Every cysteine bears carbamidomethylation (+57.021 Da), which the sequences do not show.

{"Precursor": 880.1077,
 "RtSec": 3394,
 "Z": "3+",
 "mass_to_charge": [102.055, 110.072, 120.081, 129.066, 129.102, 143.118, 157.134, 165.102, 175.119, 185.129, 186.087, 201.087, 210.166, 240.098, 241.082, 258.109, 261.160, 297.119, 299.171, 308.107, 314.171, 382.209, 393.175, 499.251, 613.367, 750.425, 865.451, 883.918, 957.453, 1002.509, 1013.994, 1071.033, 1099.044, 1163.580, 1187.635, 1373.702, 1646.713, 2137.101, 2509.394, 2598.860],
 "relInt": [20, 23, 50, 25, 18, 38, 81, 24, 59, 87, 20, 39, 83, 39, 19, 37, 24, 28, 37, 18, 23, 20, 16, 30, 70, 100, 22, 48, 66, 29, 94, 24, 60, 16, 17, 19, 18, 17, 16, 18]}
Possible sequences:
1. LAEQGIIFCSFGEAIHDHPELVR (prob. 99%)
Modifications: only the fixed ones
Monoisotopic mass: 2637.3010 Da
Error: +0.1 ppm
Intensity explained: 72%
Backbone bonds with an ion: 12 of 22
Source protein: Iron-sulfur cluster assembly protein SufB (sufB, P77522)
Residues: 159-181
Stretches of unproven order: L1-A2, C9-I15, P19-V22
Matched peaks:
102.055	imm(E)
110.072	imm(H)
120.081	imm(F)
157.134	a2
175.119	y1
185.129	b2
186.087	int. QG
201.087	int. AE
240.098	int. EQ-H2O
258.109	int. EQ
261.160	int. IF
299.171	int. QGI
308.107	int. FC
314.171	b3
499.251	b5
613.367	y5
750.425	y6
865.451	y7
883.918	y15²⁺
957.453	y16²⁺
1002.509	y8
1013.994	y17²⁺
1099.044	y19²⁺

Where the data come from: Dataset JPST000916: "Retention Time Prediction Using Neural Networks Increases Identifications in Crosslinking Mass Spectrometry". In terms of species, the sample is from Escherichia coli. Sample details: strain: K-12 BW25113; material: cell lysate (soluble high molecular weight proteome); treatment: crosslinked with disuccinimidyl suberate; extract: SEC fractions pooled, SCX and hSAX fractionation; fraction: SCX 18, hSAX 10. Digestion of the proteins employed trypsin. Spectrometer: Q Exactive.